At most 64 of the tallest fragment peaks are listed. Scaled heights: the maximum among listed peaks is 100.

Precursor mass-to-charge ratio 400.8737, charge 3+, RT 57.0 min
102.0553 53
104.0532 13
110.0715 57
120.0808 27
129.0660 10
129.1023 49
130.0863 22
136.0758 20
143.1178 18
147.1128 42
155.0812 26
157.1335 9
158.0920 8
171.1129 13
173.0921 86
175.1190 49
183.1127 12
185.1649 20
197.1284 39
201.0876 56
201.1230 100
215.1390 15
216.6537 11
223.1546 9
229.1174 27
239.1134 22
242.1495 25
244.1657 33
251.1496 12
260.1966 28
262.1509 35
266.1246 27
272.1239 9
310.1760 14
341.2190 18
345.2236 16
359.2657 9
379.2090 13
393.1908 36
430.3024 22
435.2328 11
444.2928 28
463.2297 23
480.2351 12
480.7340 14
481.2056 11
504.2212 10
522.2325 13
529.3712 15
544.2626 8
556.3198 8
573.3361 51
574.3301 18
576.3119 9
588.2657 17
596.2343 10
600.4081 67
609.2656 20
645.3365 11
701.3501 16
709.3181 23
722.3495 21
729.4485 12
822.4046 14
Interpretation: LGAHILDSC(cam)SK (99%)
Mods: carbamidomethylation on C9
Elemental formula: C50H85N15O17S
Intensity explained: 21%
Backbone bonds with an ion: 8 of 10
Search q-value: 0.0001
Neutral mass: 1199.599 Da
Stretches of unproven order: S8-S10
Labelled peaks:
mz,ion
110.0715,H immonium
129.1023,y1-H2O
147.1128,y1
242.1495,b3
709.3181,y6
130.0863,y1-NH3
143.1178,a2
822.4046,y7
480.7340,y8^2 M+1
379.2090,b4
171.1129,b2
480.2351,y8^2
481.2056,y4
596.2343,y5
544.2626,y10^2
Further peaks fit a co-eluting peptide: ELTHLSEMSR, 3+, precursor 401.53. Ions: y1 175.1190, y2 262.1509, y3 393.1908, y4 522.2325, y5 609.2656, y6 722.3495

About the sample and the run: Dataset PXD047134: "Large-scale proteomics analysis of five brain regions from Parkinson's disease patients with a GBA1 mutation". Biological source: Homo sapiens. Recorded for this sample: material: brain tissue; clinical group: idiopathic Parkinson's disease. Proteins were subjected to digestion with trypsin. How were the spectra acquired? On Q Exactive HF, using HCD.